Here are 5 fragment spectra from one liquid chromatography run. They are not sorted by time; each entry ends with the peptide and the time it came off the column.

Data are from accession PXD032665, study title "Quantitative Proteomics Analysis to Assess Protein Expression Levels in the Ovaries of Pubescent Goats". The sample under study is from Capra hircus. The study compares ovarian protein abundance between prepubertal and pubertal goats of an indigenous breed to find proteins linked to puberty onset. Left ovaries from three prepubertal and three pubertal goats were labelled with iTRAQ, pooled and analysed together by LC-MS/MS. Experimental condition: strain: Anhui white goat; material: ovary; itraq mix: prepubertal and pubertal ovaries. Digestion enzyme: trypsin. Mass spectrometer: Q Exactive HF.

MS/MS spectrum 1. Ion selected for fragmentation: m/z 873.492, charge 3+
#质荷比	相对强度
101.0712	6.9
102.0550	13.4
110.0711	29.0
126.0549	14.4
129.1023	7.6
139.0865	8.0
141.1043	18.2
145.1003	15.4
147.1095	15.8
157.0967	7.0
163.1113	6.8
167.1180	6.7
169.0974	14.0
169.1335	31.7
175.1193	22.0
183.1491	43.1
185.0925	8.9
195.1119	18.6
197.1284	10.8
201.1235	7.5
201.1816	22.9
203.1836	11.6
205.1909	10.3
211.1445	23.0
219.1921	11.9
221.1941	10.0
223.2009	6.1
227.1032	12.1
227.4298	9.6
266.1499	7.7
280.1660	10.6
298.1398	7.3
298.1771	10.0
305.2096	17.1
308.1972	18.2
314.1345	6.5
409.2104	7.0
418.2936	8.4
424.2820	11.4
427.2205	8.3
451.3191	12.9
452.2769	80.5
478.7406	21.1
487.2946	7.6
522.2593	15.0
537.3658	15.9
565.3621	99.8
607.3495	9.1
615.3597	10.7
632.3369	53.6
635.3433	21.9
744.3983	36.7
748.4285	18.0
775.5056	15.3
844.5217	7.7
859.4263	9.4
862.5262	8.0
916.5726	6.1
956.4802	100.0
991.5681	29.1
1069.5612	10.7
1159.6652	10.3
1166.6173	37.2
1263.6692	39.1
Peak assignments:
* 175.1193 = y1
* 487.2946 = y4
* 615.3597 = y5
* 744.3983 = y6
* 859.4263 = y7
* 956.4802 = y8
* 478.7406 = y8²⁺
* 1069.5612 = y9
* 1166.6173 = y10
* 1263.6692 = y11
* 632.3369 = y11²⁺
* 452.2769 = b1
* 565.3621 = b2
* 775.5056 = b4
* 862.5262 = b5
* 991.5681 = b6
* 1159.6652 = b8
* 844.5217 = b5-H2O
* 424.2820 = a1
* 537.3658 = a2
* 167.1180 = PP-CO internal
* 169.0974 = PA internal
* 169.1335 = PV-CO internal
* 183.1491 = IP-CO internal
* 195.1119 = PP internal
* 197.1284 = PV internal
* 201.1235 = LS internal
* 211.1445 = IP internal
* 227.1032 = EP internal
* 266.1499 = PAP internal
* 280.1660 = PLS-H2O internal
* 298.1398 = EPA internal
* 298.1771 = PLS internal
* 308.1972 = PPI internal
* 314.1345 = SEP internal
* 427.2205 = PLSE internal
* 101.0712 = Q immonium
* 102.0550 = E immonium
* 305.2096 = tag ion
Candidates:
1) [iTRAQ8plex]-FIPLSEPAPVPPIPN[Deamidated]EQQLAR (very likely)
Elution time: 56.6 minutes

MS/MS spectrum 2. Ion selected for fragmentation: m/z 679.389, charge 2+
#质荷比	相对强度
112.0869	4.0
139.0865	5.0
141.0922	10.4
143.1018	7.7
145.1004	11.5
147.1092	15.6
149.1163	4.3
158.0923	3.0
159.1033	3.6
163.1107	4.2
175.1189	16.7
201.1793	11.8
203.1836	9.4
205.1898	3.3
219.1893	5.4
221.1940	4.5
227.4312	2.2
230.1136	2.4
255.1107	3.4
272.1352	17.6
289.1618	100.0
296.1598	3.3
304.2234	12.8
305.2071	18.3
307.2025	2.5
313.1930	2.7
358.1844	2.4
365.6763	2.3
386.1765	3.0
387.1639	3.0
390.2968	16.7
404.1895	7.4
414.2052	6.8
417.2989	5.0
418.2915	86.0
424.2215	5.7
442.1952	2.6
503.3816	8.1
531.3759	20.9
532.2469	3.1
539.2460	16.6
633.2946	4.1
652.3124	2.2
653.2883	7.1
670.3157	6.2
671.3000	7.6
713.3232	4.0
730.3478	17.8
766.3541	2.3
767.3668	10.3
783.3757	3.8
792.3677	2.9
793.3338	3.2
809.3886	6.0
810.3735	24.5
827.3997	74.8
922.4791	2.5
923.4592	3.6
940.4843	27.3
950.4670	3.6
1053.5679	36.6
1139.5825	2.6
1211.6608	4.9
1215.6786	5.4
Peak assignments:
* 175.1189 = y1
* 289.1618 = y2
* 404.1895 = y3
* 532.2469 = y4
* 633.2946 = y5
* 730.3478 = y6
* 365.6763 = y6²⁺
* 827.3997 = y7
* 414.2052 = y7²⁺
* 940.4843 = y8
* 531.3759 = b2
* 158.0923 = y1-NH3
* 272.1352 = y2-NH3
* 386.1765 = y3-H2O
* 387.1639 = y3-NH3
* 713.3232 = y6-NH3
* 809.3886 = y7-H2O
* 810.3735 = y7-NH3
* 922.4791 = y8-H2O
* 923.4592 = y8-NH3
* 503.3816 = a2
* 230.1136 = TQ internal
* 296.1598 = PPT internal
* 424.2215 = PPTQ internal
* 442.1952 = PTQN[Deamidated] internal
* 539.2460 = PPTQN[Deamidated] internal
* 653.2883 = PPTQN[Deamidated]N internal
* 112.0869 = R-NH3 immonium
Candidates:
1) [iTRAQ8plex]-LLPPTQN[Deamidated]NR (near certain)
Elution time: 34.1 minutes

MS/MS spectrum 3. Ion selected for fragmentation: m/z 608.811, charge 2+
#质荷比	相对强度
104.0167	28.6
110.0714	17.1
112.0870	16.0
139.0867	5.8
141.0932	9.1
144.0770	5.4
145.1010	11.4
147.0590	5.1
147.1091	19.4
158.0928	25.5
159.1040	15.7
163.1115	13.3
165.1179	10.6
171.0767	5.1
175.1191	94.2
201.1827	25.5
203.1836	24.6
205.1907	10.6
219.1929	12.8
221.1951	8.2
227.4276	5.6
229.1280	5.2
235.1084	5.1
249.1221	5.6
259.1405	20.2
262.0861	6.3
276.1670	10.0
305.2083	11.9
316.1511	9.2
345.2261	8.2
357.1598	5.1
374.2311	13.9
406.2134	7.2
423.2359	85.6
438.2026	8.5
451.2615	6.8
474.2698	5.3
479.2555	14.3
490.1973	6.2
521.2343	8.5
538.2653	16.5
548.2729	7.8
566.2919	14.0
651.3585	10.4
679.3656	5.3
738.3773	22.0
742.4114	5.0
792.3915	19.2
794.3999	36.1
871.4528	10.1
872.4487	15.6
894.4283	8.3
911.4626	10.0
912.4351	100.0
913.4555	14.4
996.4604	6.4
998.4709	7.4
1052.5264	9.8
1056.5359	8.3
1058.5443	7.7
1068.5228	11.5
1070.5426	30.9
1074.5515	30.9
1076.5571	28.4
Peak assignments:
* 175.1191 = y1
* 276.1670 = y2
* 423.2359 = y3
* 538.2653 = y4
* 651.3585 = y5
* 738.3773 = y6
* 479.2555 = b1
* 566.2919 = b2
* 679.3656 = b3
* 794.3999 = b4
* 158.0928 = y1-NH3
* 259.1405 = y2-NH3
* 406.2134 = y3-NH3
* 521.2343 = y4-NH3
* 548.2729 = b2-H2O
* 451.2615 = a1
* 316.1511 = SID internal
* 112.0870 = R-NH3 immonium
Candidates:
1) [iTRAQ8plex]-C[Propionamide]SIDFTR (very likely)
Elution time: 32.3 minutes

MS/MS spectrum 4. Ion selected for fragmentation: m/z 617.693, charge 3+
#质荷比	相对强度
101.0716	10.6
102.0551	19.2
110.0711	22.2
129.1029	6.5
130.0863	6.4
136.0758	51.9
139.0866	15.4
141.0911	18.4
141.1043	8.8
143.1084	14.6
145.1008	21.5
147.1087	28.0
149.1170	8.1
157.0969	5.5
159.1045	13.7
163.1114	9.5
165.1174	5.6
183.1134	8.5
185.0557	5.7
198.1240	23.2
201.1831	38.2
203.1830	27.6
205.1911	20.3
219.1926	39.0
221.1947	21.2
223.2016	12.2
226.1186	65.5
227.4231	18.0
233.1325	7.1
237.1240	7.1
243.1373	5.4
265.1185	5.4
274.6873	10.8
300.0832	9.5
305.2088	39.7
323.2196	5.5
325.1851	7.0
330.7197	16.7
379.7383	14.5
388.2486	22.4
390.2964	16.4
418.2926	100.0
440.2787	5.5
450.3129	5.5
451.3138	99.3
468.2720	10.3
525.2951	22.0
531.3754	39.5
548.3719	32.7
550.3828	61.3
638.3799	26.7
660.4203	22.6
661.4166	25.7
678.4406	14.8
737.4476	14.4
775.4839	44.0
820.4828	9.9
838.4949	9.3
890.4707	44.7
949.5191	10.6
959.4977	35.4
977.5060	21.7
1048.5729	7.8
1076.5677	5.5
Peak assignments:
* 451.3138 = y1
* 550.3828 = y2
* 678.4406 = y3
* 775.4839 = y4
* 388.2486 = y4²⁺
* 418.2926 = b1
* 531.3754 = b2
* 660.4203 = b3
* 890.4707 = b5
* 977.5060 = b6
* 1076.5677 = b7
* 661.4166 = y3-NH3
* 379.7383 = y4-NH3²⁺
* 959.4977 = b6-H2O
* 390.2964 = a1
* 1048.5729 = a7
* 198.1240 = PQ-CO internal
* 226.1186 = PQ internal
* 325.1851 = VPQ internal
* 102.0551 = E immonium
* 305.2088 = tag ion
Candidates:
1) [iTRAQ8plex]-ILEDN[Deamidated]SVPQVK[iTRAQ8plex] (near certain)
Elution time: 42.7 minutes

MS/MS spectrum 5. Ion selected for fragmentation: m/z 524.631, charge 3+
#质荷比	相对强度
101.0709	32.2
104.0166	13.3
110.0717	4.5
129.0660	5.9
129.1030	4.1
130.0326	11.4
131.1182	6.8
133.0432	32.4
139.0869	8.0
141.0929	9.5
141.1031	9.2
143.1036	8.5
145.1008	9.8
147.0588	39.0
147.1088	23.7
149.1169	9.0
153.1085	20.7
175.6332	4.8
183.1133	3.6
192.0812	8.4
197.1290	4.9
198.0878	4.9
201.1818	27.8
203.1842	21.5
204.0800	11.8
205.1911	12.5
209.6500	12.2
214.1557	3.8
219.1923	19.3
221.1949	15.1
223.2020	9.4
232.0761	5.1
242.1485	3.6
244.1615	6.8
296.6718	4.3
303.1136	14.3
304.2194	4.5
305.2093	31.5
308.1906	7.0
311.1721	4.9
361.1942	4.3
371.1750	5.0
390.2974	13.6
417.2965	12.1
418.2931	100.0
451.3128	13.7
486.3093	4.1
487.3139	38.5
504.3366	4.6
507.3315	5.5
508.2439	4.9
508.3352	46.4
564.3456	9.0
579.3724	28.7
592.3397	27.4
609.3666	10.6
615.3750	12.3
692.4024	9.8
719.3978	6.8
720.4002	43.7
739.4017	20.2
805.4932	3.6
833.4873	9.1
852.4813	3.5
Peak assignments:
* 451.3128 = y1
* 508.3352 = y2
* 579.3724 = y3
* 739.4017 = y4
* 852.4813 = y5
* 418.2931 = b1
* 592.3397 = b2
* 720.4002 = b3
* 833.4873 = b4
* 390.2974 = a1
* 564.3456 = a2
* 692.4024 = a3
* 101.0709 = Q immonium
* 133.0432 = C(cam) immonium
* 305.2093 = tag ion
Candidates:
1) [iTRAQ8plex]-LC[Propionamide]QLC[Carbamidomethyl]AGK[iTRAQ8plex] (very likely)
Elution time: 35.9 minutes